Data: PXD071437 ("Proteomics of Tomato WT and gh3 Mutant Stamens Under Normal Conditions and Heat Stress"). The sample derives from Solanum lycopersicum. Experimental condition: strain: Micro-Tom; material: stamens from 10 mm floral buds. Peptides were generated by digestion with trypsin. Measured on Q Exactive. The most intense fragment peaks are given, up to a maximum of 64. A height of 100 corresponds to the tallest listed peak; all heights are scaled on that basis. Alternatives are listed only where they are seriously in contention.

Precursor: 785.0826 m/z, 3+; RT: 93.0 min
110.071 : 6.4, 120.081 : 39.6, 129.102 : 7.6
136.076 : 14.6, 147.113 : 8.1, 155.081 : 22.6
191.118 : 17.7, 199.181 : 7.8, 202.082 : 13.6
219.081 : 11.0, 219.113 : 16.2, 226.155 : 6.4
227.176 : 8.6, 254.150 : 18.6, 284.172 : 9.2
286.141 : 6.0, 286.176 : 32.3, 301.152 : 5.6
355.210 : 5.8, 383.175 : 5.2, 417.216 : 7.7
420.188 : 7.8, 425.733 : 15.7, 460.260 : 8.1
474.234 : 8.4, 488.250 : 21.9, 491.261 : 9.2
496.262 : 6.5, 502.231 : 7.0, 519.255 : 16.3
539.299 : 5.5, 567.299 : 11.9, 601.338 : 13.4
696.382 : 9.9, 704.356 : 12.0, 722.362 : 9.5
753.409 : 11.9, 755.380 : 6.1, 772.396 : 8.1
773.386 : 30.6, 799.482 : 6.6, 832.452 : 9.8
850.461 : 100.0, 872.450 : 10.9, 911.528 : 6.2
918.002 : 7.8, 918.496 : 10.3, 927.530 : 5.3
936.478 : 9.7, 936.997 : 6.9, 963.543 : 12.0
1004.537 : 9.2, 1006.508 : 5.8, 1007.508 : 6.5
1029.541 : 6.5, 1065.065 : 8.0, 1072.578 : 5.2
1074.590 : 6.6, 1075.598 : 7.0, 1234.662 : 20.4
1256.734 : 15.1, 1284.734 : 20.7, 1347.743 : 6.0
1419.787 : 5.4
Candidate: FASNVPGVYAIGDVIPGPMLAHK (very strong)
Elemental formula: C109H169N27O29S
Calculated monoisotopic mass: 2352.2300 Da
Matched intensity: 66%
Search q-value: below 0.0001
Protein match: Dihydrolipoyl dehydrogenase (LOC544237, Q8GT30)
Location: 335-357
Protein's organism: Solanum lycopersicum
Precursor neutral mass: 2352.226 Da
Residues whose order the peaks leave open: F1-A2, S3-N4, P6-V8, Y9-A10, G12-V14, P18-L20
What each peak is: 110.071 = Imm-H; 120.081 = Imm-F; 129.102 = y(1)-H2O+; 136.076 = Imm-Y; 147.113 = y(1)+; 155.081 = internal PG; 191.118 = a(2)+; 202.082 = internal SN; 219.113 = b(2)+; 254.150 = internal VPG; 284.172 = y(2)+; 286.141 = internal IGD; 301.152 = internal SNV; 355.210 = y(3)+; 383.175 = internal PGPM; 417.216 = y(8)-NH3++; 420.188 = b(4)+; 425.733 = y(8)++; 488.250 = internal PGVYA; 491.261 = a(5)+; 496.262 = internal PGPML; 502.231 = b(5)-NH3+; 519.255 = b(5)+; 567.299 = internal PGPMLA; 601.338 = internal PGVYAI; 696.382 = y(6)+; 753.409 = y(7)+; 755.380 = b(8)-NH3+; 772.396 = b(8)+; 832.452 = y(16)-NH3++; 850.461 = y(8)+; 918.002 = y(18)++; 918.496 = y(18)++ isotope; 963.543 = y(9)+; 1006.508 = b(10)+; 1007.508 = b(10)+ isotope; 1234.662 = y(12)+; 1347.743 = y(13)+